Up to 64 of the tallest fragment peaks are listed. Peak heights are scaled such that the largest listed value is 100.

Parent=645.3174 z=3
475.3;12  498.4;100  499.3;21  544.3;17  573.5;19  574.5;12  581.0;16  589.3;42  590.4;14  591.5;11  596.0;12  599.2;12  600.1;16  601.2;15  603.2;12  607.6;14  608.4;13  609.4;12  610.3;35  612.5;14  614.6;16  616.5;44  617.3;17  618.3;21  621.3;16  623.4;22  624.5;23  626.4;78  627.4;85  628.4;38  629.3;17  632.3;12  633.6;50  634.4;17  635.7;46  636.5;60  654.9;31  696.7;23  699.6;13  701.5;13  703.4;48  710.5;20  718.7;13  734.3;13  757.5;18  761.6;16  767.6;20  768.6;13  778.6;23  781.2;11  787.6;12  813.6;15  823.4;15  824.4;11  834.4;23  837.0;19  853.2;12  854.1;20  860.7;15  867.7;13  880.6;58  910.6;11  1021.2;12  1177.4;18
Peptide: PFVMDIMDNNMQPLIR 0.90
Modifications: none; Chemical formula: C84H136N22O24S3; Calculated mass: 1932.9260 Da; Precursor error: +2.3 ppm; Intensity explained: 34%; Cleavages seen: 7 of 15; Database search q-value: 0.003; Precursor neutral mass: 1932.930 Da
Peak annotations: 475.3 b4 or b8²⁺; 498.4 y4; 499.3 y4 M+1; 589.3 b10²⁺; 616.5 y10²⁺; 626.4 y5; 654.9 b11²⁺; 703.4 b6; 757.5 y6; 767.6 b13²⁺; 834.4 b7; 880.6 b15²⁺; 1177.4 b10

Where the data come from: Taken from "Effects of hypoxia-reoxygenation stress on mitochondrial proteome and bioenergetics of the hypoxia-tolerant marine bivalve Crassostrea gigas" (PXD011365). Organism(s): Magallana gigas. The digestion used trypsin. How were the ions fragmented? By CID. Fragment tolerance: 0.5 m/z.